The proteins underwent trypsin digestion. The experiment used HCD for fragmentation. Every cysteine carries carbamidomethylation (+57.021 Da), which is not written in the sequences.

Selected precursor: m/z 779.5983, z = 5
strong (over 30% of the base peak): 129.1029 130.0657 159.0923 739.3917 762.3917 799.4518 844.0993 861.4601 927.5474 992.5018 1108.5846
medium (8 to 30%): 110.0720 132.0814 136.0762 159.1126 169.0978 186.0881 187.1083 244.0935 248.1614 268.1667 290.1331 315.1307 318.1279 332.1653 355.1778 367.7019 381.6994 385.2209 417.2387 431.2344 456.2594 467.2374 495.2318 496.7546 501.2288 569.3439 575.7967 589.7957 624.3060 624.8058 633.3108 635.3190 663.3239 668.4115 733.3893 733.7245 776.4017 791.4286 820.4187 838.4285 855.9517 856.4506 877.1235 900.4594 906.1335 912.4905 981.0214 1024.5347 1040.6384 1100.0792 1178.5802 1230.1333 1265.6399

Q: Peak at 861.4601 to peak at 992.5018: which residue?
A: Spacing 131.0417 -> methionine (M), residue mass 131.0405.

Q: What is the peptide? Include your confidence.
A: DKNHPAVVMWSVANEPASHLESAGYYLKMVIAHTK (0.99)

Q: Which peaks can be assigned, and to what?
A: 110.0720 (imm. H) | 129.1029 (y(1)-H2O) | 136.0762 (imm. Y) | 159.0923 (imm. W) | 159.1126 (int SV-CO) | 169.0978 (int PA) | 186.0881 (int AN) | 187.1083 (int SV) | 244.0935 (int NE) | 248.1614 (y(2)) | 268.1667 (int PAV) | 290.1331 (int MW-CO) | 315.1307 (int ANE) | 318.1279 (int MW) | 332.1653 (b(6)++) | 381.6994 (b(7)++) | 385.2209 (y(3)) | 431.2344 (b(8)++) | 456.2594 (y(4)) | 467.2374 (a(4)) | 495.2318 (b(4)) | 496.7546 (b(9)++) | 569.3439 (y(5)) | 589.7957 (b(10)++) | 624.3060 (b(11)-H2O++) | 624.8058 (b(11)-H2O++ isotope) | 633.3108 (b(11)++) | 635.3190 (int PASHLE) | 663.3239 (b(6)) | 668.4115 (y(6)) | 739.3917 (y(20)+++) | 762.3917 (b(7)) | 791.4286 (y(14)++) | 799.4518 (y(7)) | 820.4187 (y(22)+++) | 844.0993 (y(23)+++) | 855.9517 (y(15)++) | 856.4506 (y(15)++ isotope) | 861.4601 (b(8)) | 877.1235 (y(24)+++) | 906.1335 (y(25)+++) | 912.4905 (y(16)++) | 927.5474 (y(8)) | 981.0214 (y(17)++) | 992.5018 (b(9)) | 1024.5347 (y(18)++) | 1040.6384 (y(9)) | 1100.0792 (y(20)-NH3++) | 1108.5846 (y(20)++) | 1178.5802 (b(10)) | 1230.1333 (y(22)++) | 1265.6399 (y(23)++)

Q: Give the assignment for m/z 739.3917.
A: m/z 739.3917 is due to y(20)+++, that is, the last 20 residues (PASHLESAGYYLKMVIAHTK), charge 3+.

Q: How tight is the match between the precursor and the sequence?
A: Referenced to the computed m/z of 779.5951, the error is +4.1 ppm.